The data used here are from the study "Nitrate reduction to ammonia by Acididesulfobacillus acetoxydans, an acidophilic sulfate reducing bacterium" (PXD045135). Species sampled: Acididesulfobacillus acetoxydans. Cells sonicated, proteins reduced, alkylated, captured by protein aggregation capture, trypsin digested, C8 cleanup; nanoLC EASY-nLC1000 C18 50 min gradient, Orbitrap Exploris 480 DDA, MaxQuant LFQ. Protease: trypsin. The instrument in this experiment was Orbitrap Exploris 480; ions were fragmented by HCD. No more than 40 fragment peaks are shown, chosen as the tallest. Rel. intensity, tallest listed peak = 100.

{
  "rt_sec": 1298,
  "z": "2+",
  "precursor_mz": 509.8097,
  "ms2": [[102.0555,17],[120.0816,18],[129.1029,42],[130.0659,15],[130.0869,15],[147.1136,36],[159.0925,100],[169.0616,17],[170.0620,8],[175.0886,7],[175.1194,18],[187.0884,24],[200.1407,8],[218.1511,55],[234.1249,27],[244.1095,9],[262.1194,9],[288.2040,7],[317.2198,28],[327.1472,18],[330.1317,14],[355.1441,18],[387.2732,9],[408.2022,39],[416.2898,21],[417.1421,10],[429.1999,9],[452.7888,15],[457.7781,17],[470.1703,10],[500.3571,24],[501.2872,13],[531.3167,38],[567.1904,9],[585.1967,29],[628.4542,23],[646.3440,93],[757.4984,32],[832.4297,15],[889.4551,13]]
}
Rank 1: NFEKLVLR
Confidence: 0.99
Other possibilities: none close
Mods: none | Error: +7.6 ppm | Bonds covered: 7 of 7 | Protein match: Predicted metal-binding protein (DEACI_0861, A0A8S0W6X1) | Measured neutral mass: 1017.605 Da
Identified fragments: immonium E at 102.0555 | immonium F at 120.0816 | y1 at 175.1194 | a2 at 234.1249 | b2-H2O at 244.1095 | b2 at 262.1194 | y2 at 288.2040 | y3 at 387.2732 | y7++ at 452.7888 | y4 at 500.3571 | y5 at 628.4542 | y6 at 757.4984
Likely also present: EGWDDVVAK [z=2] - y1 at 147.1136 | y2 at 218.1511 | y3 at 317.2198 | y4 at 416.2898 | y5 at 531.3167 | y6 at 646.3440